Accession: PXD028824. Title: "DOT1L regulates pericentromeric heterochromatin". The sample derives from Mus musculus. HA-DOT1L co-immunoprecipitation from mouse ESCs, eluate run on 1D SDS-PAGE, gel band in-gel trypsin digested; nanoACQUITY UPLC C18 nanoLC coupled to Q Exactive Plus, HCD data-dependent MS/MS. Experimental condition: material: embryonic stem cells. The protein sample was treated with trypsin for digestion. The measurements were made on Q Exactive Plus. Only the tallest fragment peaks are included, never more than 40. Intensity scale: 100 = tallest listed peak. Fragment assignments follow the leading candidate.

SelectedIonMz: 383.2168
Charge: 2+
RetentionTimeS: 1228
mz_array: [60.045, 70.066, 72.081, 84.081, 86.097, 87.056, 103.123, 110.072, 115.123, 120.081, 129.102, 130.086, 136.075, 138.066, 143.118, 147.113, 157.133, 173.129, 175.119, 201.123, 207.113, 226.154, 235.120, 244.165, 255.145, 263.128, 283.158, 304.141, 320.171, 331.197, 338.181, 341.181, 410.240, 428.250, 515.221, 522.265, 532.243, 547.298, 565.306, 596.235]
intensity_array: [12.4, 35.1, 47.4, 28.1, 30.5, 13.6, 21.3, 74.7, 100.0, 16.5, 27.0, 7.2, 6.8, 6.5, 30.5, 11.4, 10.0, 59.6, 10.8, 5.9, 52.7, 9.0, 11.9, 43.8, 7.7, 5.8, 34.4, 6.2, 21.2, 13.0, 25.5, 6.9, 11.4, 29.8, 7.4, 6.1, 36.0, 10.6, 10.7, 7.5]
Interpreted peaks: 147.113 y1; 244.165 y2; 331.197 y3; 428.250 y4; 565.306 y5; 283.158 y5^2; 201.123 b2; 338.181 b3; 522.265 b5; 129.102 y1-H2O; 130.086 y1-NH3; 226.154 y2-H2O; 410.240 y4-H2O; 547.298 y5-H2O; 320.171 b3-H2O; 60.045 a1; 173.129 a2; 235.120 internal HP; 70.066 P immonium; 84.081 K-NH3 immonium; 86.097 L/I immonium; 110.072 H immonium
Leading candidate: SLHPSPK
Confidence in the match: 0.99
Molecular formula: C34H56N10O10; Explained intensity: 57%; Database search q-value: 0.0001; From protein: CD5 antigen-like (Cd5l, Q9QWK4); Residues: 292-298; Taxon: Mus musculus; Precursor neutral mass: 764.419 Da; Residues whose order the peaks leave open: S1-L2